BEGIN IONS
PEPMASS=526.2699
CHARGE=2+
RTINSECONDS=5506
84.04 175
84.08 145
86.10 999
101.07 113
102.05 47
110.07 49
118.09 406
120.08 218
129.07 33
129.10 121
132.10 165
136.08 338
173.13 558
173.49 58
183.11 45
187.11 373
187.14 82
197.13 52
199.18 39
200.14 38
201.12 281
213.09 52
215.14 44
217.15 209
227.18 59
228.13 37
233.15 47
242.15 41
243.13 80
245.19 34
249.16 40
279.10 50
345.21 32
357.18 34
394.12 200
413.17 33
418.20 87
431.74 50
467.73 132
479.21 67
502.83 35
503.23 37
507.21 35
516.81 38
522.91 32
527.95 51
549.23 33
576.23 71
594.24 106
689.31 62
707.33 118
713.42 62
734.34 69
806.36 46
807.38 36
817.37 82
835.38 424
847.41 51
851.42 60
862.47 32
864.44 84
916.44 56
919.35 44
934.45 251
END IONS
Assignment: SLYDDLQVV
Match confidence: 0.99
Calculated monoisotopic mass: 1050.5233 Da
Error: +1.8 ppm
Cleavages seen: 6 of 8
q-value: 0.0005
Observed mass: 1050.525 Da
Order not shown by the fragments: S1-L2, Y3-D4
Assigned peaks:
imm Q-NH3 84.04
imm L/I 86.10
imm Q 101.07
y1 118.09
imm Y 136.08
a2 173.13
b2-H2O 183.11
int QV-CO 200.14
b2 201.12
y2 217.15
int QV 228.13
int LQ 242.15
int YD 279.10
y3 345.21
int DLQ 357.18
int YDD 394.12
b4 479.21
int LYDD 507.21
b5-H2O 576.23
b5 594.24
b6-H2O 689.31
b6 707.33
b7-H2O 817.37
b7 835.38
y7 851.42
b8-H2O 916.44
b8 934.45

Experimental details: Sample origin: Homo sapiens. Recorded for this sample: run type: fraction series; strain: SK-N-MC expressing HLA-A*02:01; material: cells; health: Ewing sarcoma; treatment: interferon gamma; dose: 100 IU/mL; time: 24 h; extract: HLA class I peptides (bb7.2 immunoprecipitation); fraction: 4. The samples were not digested with a protease. Mass spectrometer Orbitrap Fusion, fragmentation HCD.